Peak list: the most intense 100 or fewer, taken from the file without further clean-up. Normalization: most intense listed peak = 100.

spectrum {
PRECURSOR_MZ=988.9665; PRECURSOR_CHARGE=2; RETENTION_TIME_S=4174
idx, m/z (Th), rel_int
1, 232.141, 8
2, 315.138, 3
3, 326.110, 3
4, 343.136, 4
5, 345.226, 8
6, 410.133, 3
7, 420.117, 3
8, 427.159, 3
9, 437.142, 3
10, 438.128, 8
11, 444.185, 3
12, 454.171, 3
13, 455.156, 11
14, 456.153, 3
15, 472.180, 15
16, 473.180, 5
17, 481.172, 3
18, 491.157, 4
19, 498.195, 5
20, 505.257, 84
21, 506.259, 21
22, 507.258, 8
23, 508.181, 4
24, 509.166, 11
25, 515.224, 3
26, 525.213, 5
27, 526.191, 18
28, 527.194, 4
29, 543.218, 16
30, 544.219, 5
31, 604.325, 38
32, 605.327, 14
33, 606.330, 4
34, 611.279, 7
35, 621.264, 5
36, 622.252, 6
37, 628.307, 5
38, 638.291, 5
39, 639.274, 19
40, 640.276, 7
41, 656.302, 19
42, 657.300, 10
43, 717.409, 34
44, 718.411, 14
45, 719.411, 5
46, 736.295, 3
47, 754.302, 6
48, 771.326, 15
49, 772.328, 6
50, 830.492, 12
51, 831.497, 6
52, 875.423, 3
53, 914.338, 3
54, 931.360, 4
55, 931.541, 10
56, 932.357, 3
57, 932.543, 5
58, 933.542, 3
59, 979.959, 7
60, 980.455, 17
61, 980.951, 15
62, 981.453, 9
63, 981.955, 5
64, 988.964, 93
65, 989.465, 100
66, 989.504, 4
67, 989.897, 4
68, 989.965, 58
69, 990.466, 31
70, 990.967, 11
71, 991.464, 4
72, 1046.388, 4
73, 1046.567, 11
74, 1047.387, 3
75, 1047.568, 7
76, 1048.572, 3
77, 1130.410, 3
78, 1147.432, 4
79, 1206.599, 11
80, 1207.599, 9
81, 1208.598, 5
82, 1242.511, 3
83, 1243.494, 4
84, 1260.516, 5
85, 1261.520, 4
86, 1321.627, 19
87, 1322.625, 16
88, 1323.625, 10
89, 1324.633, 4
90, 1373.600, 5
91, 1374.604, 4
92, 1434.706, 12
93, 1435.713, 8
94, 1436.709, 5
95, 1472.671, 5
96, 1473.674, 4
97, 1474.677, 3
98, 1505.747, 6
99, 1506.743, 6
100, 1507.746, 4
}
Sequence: unknown
Precursor neutral mass: 1975.918 Da

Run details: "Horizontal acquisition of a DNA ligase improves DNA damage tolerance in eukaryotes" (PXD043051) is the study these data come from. Species sampled: Adineta vaga. Recorded for this sample: material: whole animal soluble protein extract. Digestion protease: trypsin. Data were collected on timsTOF Pro.